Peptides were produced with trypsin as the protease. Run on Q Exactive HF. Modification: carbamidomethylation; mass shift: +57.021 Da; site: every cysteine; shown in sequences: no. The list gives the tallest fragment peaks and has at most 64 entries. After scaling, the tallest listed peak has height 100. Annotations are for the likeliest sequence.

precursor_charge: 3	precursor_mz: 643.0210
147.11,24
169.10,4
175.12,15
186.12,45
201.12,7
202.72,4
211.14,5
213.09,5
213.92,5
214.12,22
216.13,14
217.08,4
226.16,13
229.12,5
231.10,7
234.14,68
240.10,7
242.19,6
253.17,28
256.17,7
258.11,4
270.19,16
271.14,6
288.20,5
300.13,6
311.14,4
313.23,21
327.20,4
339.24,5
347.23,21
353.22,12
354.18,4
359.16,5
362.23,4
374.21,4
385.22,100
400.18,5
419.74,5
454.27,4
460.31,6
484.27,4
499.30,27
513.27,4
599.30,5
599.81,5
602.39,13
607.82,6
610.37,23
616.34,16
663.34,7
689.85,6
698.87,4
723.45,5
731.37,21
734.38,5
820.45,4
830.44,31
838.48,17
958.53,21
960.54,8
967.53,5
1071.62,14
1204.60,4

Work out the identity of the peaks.
y1 +K: 147.11
y2 +S: 234.14
y3 +I: 347.23
y4 +I: 460.31
y6 +AA: 602.39
y9 +TEQ: 960.54
y11 +DE: 1204.60
b2 +IR: 270.19
b3 +D: 385.22
b5 +PK: 610.37
b6 +L: 723.45
b6(2+): 362.23
b7 +D: 838.48
b7(2+): 419.74
b8 +E: 967.53
b8(2+): 484.27
b10(2+) +TE: 599.30
b11(2+) +Q: 663.34
b12(2+) +A: 698.87
b13(2+) +A: 734.38
y2-H2O: 216.13
b2-NH3: 253.17
b6-H2O(2+): 353.22
b12-H2O(2+): 689.85
int. IS: 201.12
int. DP: 213.09
int. PK: 226.16
int. LD: 229.12
int. ET: 231.10
int. EQ-H2O: 240.10
int. KL: 242.19
int. AAI: 256.17
int. EQ: 258.11
int. QAA: 271.14
int. PKL: 339.24
int. TEQ: 359.16
int. EQAA: 400.18
int. DPKL: 454.27
b10(2+) iso1: 599.81

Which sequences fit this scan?
IRDPKLDETEQAAIISK - 99%

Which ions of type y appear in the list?
y1, y2, y3, y4, y6, y9 and y11.

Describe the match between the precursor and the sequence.
Calculation gives m/z 643.0213, hence an error of -0.5 ppm.